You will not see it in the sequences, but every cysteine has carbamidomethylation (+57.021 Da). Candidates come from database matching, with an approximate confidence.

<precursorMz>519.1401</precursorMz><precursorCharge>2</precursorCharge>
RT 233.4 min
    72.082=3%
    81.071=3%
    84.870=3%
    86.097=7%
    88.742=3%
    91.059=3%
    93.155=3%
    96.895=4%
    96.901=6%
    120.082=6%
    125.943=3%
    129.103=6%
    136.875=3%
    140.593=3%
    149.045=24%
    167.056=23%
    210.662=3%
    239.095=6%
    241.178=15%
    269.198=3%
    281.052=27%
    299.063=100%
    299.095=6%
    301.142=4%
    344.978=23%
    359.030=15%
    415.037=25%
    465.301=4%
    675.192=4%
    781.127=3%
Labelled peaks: nothing assigned
Peptide: no reliable match
Observed mass: 1036.266 Da

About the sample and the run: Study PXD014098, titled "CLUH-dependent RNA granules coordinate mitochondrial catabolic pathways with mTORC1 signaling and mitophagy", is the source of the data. This one is from Mus musculus. Sample details: material: primary hepatocytes; genotype: liver-specific Cluh knockout. enzyme=trypsin. The mass spectrometer used was Q Exactive, with HCD as the fragmentation method.